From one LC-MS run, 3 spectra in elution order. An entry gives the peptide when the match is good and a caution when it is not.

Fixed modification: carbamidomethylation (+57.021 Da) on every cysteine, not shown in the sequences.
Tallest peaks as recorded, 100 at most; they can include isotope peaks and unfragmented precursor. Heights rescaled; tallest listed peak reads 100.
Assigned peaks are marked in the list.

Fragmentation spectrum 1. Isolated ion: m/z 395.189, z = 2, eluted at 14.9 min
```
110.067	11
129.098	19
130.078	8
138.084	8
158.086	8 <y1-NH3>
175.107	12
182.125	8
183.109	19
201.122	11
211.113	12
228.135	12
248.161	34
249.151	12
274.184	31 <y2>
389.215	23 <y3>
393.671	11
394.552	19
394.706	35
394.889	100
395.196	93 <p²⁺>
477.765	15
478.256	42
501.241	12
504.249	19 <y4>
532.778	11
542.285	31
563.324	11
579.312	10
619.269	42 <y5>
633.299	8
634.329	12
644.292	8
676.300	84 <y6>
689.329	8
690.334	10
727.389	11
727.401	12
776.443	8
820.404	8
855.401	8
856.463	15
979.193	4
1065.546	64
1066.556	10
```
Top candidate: LGDDDVR
Confidence in the match: strong, 95%
Cleavages seen: 5 of 6
Residues whose order the peaks leave open: V6-R7

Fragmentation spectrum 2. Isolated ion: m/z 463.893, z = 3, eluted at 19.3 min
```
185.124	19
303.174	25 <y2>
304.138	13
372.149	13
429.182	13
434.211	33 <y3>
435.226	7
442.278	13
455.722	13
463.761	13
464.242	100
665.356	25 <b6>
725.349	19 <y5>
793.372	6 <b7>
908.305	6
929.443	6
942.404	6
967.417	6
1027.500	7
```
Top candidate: QAHLTNQYMQR
Confidence in the match: moderate, 70%

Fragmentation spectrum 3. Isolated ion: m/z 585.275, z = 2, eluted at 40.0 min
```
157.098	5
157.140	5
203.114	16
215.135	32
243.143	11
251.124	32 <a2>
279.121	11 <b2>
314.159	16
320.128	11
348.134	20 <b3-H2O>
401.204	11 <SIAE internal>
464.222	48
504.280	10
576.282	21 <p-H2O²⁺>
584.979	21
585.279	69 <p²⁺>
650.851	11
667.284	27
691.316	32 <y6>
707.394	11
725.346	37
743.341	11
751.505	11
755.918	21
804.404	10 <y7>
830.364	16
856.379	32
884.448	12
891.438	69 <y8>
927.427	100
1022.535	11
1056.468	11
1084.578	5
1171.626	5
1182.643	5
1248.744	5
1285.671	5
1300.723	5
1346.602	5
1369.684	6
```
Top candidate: FMSIAEQMGR
Confidence in the match: strong, 85%
Cleavages seen: 3 of 9
Residues whose order the peaks leave open: F1-M2, A5-R10

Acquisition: Digestion was done with trypsin.